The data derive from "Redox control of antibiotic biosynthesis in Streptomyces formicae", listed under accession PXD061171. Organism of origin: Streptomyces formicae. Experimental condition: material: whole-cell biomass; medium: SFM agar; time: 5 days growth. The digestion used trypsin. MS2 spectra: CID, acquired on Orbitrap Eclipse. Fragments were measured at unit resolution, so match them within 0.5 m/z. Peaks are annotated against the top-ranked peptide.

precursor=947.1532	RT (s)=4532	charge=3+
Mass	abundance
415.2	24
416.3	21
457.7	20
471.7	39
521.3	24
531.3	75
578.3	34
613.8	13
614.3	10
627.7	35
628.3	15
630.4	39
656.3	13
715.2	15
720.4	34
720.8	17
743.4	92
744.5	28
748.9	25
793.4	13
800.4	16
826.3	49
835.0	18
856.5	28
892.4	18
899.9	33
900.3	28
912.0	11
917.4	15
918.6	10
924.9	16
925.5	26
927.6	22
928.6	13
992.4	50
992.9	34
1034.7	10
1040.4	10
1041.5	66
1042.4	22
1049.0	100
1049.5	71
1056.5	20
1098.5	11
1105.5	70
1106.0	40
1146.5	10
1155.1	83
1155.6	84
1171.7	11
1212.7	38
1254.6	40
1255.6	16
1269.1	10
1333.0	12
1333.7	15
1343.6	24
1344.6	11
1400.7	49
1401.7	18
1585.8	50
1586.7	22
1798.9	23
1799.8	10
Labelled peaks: 415.2 (b5++) | 471.7 (b6++) | 521.3 (b7++) | 531.3 (y4+) | 578.3 (b9++) | 627.7 (b10++) | 630.4 (y5+) | 656.3 (b11++) | 720.4 (b12++) | 743.4 (y6+) | 744.5 (y6+ M+1) | 748.9 (b13++) | 793.4 (y15++) | 835.0 (b15++) | 856.5 (y7+) | 892.4 (b16++) | 899.9 (y18++) | 925.5 (b6-NH3+) | 927.6 (y8+) | 928.6 (y8+ M+1) | 992.4 (b18++) | 1041.5 (b7+) | 1042.4 (b7+ M+1) | 1049.0 (b19++) | 1056.5 (y9+) | 1098.5 (b8+) | 1105.5 (b20++) | 1146.5 (b21-NH3++ or b21-H2O++) | 1155.1 (b21++) | 1155.6 (b9+) | 1171.7 (y10+) | 1212.7 (b22++) | 1254.6 (b10+) | 1255.6 (b10+ M+1) | 1269.1 (b23++) | 1333.7 (b24++) | 1343.6 (y12+) | 1344.6 (y12+ M+1) | 1400.7 (y13+) | 1401.7 (y13+ M+1) | 1585.8 (y15+) | 1586.7 (y15+ M+1) | 1798.9 (y18+) | 1799.8 (y18+ M+1)
Call: (tmtpro)-HTGDNLVGGVGQGGDDEAILVDLQR
How sure: 99%
Could also be: nothing close
Calculated monoisotopic mass: 2838.4433 Da
Intensity explained: 77%
Bond coverage: 19 of 24
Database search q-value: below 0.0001
Organism: Streptomyces formicae
Observed mass: 2838.438 Da